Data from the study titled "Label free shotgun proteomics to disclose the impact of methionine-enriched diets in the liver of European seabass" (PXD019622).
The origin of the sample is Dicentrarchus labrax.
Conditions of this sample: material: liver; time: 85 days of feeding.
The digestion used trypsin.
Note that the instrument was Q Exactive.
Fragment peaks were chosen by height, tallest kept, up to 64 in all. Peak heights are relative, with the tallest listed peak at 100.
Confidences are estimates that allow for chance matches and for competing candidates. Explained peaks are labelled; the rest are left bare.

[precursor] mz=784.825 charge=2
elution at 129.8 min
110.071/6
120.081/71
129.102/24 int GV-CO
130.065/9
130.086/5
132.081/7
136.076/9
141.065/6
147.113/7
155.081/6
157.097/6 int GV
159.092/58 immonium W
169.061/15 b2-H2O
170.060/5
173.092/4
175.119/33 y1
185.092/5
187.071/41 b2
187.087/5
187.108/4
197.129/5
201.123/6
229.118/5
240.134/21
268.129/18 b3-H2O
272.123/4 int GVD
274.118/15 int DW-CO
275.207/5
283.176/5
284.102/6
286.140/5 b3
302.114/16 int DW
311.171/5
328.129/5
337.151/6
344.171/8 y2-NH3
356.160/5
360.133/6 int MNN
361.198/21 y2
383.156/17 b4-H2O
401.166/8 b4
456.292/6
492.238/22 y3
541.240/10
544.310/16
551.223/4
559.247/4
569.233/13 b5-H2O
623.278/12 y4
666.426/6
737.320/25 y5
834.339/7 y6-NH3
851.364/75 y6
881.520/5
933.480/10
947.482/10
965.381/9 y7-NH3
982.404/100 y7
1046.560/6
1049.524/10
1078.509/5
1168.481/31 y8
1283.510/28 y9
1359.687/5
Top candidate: EGVDWMNNMMWR, probability 99%
Modifications: none; Elemental formula: C67H97N19O19S3; Calculated monoisotopic mass: 1567.6370 Da; Share of listed intensity explained: 66%; Bond coverage: 10 of 11; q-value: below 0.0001; Species: Dicentrarchus labrax; Measured neutral mass: 1567.635 Da; Order taken from the database: E1-G2